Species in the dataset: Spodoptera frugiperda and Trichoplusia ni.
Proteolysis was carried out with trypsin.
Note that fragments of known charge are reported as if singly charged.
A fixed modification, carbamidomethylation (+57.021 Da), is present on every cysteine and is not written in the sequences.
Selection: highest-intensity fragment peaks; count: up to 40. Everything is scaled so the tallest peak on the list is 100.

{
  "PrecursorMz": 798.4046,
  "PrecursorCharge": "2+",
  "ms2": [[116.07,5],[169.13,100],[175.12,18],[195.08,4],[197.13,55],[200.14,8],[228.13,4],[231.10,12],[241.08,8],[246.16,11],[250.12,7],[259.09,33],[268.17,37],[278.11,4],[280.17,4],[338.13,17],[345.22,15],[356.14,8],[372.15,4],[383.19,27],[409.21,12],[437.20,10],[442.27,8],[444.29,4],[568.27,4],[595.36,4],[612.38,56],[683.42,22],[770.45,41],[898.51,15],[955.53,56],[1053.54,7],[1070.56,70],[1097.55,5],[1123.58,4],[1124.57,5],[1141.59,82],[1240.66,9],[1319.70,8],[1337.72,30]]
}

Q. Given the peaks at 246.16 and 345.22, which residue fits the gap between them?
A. The two peaks differ by 99.06; this matches valine (V), residue mass 99.07.

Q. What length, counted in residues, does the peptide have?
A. Residue count: 16.

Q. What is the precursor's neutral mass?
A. It comes to 1594.795 Da, via (m/z − 1.00728) × 2.

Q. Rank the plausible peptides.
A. EEPVAN(deam)GQSAPAVVAR
Chance of being right: 0.99
Alternatives: -

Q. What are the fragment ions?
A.
int PV-CO 169.13
y1 175.12
int PV 197.13
a2 231.10
b2-H2O 241.08
y2 246.16
b2 259.09
int PVA 268.17
b3-H2O 338.13
y3 345.22
b3 356.14
int AN(deam)GQ 372.15
int PVAN(deam) 383.19
b4-H2O 437.20
y4 444.29
int PVAN(deam)GQ 568.27
y6-NH3 595.36
y6 612.38
y7 683.42
y8 770.45
y9 898.51
y10 955.53
y11-NH3 1053.54
y11 1070.56
y12-H2O 1123.58
y12-NH3 1124.57
y12 1141.59
y13 1240.66
y14-H2O 1319.70
y14 1337.72

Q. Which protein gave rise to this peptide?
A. Venom dipeptidyl peptidase 4 (LOC118273300, A0A9R0DQR8, Spodoptera frugiperda), residues 476 to 491 (other genes whose proteins hold it: 1).

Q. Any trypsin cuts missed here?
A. No.